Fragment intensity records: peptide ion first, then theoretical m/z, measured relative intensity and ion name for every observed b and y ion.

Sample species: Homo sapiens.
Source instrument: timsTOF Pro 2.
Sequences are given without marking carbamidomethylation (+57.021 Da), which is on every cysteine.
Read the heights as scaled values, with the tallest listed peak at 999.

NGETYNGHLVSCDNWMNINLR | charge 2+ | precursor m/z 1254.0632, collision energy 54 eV
402.246 ... 908 = y3
873.349 ... 518 = b8
986.433 ... 781 = b9
1060.536 ... 527 = y8
1085.501 ... 999 = b10
1175.563 ... 908 = y9
1422.625 ... 608 = y11

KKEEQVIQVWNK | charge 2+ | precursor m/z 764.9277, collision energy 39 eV
447.235 ... 948 = y3
515.282 ... 376 = b4
546.303 ... 495 = y4
643.341 ... 785 = b5
674.362 ... 435 = y5
742.409 ... 341 = b6
787.446 ... 760 = y6
855.493 ... 521 = b7
886.515 ... 709 = y7
983.552 ... 692 = b8
1014.573 ... 529 = y8
1082.620 ... 999 = b9
1143.616 ... 273 = y9
1268.700 ... 341 = b10
1272.658 ... 324 = y10

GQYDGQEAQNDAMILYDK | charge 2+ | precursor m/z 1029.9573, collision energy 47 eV
425.203 ... 403 = y3
538.287 ... 999 = y4
649.258 ... 473 = b6
651.371 ... 246 = y5
778.300 ... 395 = b7
849.337 ... 310 = b8
968.476 ... 306 = y8
1082.519 ... 369 = y9
1210.577 ... 343 = y10
1277.503 ... 317 = b12
1281.614 ... 160 = y11
1410.657 ... 261 = y12

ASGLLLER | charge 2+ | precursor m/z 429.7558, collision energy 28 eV
304.162 ... 999 = y2
417.246 ... 688 = y3
530.330 ... 749 = y4
643.414 ... 451 = y5
700.435 ... 920 = y6
787.467 ... 676 = y7

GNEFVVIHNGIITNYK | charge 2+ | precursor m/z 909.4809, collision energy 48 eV
301.114 ... 622 = b3
424.219 ... 467 = y3
448.183 ... 549 = b4
525.267 ... 999 = y4
547.251 ... 655 = b5
638.351 ... 663 = y5
646.320 ... 819 = b6
751.435 ... 188 = y6
759.404 ... 631 = b7
808.456 ... 614 = y7
896.462 ... 262 = b8
922.499 ... 467 = y8
1059.558 ... 901 = y9
1172.642 ... 573 = y10
1180.611 ... 401 = b11
1271.711 ... 557 = y11
1370.779 ... 761 = y12

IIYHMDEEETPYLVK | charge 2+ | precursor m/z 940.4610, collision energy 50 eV
227.175 ... 588 = b2
246.181 ... 588 = y2
390.239 ... 999 = b3
527.298 ... 977 = b4
619.381 ... 896 = y5
658.338 ... 735 = b5
720.429 ... 448 = y6
773.365 ... 441 = b6
902.408 ... 992 = b7
978.514 ... 66 = y8
1031.450 ... 543 = b8
1107.557 ... 345 = y9
1160.493 ... 595 = b9
1222.584 ... 485 = y10
1261.541 ... 309 = b10
1353.624 ... 448 = y11
1521.657 ... 624 = b12
1634.741 ... 81 = b13

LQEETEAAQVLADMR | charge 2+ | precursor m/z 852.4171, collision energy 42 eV
242.150 ... 709 = b2
306.159 ... 886 = y2
371.193 ... 999 = b3
492.223 ... 612 = y4
605.308 ... 854 = y5
704.376 ... 765 = y6
730.325 ... 467 = b6
801.362 ... 628 = b7
832.435 ... 604 = y7
903.472 ... 653 = y8
974.509 ... 161 = y9
1000.458 ... 548 = b9
1099.527 ... 532 = b10
1103.551 ... 443 = y10
1204.599 ... 604 = y11
1333.642 ... 89 = y12

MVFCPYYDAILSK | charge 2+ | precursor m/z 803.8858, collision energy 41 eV
231.116 ... 404 = b2
234.145 ... 218 = y2
378.185 ... 373 = b3
460.313 ... 115 = y4
531.350 ... 345 = y5
646.377 ... 571 = y6
809.440 ... 460 = y7
972.504 ... 630 = y8
1069.556 ... 999 = y9
1229.587 ... 222 = y10
1260.543 ... 329 = b10
1376.656 ... 448 = y11

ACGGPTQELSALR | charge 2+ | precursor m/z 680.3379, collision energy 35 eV
559.356 ... 598 = y5
688.399 ... 999 = y6
801.320 ... 568 = b8
816.457 ... 500 = y7
917.505 ... 220 = y8
1071.579 ... 613 = y10
1128.601 ... 500 = y11

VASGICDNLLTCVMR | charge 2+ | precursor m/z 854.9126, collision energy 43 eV
258.145 ... 548 = b3
306.159 ... 353 = y2
428.250 ... 516 = b5
565.258 ... 483 = y4
588.281 ... 692 = b6
666.306 ... 437 = y5
779.390 ... 999 = y6
892.474 ... 372 = y7
930.435 ... 232 = b9
1006.517 ... 679 = y8
1121.544 ... 595 = y9
1144.567 ... 209 = b11
1281.575 ... 288 = y10
1394.659 ... 311 = y11

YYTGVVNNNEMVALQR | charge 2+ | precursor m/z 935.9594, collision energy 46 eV
303.178 ... 424 = y2
327.134 ... 315 = b2
416.262 ... 424 = y3
428.182 ... 487 = b3
485.203 ... 894 = b4
487.299 ... 999 = y4
584.271 ... 785 = b5
586.367 ... 353 = y5
683.340 ... 411 = b6
717.408 ... 529 = y6
846.450 ... 252 = y7
911.426 ... 353 = b8
960.493 ... 281 = y8
1074.536 ... 264 = y9
1188.579 ... 479 = y10
1287.647 ... 420 = y11
1443.737 ... 155 = y13
1544.785 ... 84 = y14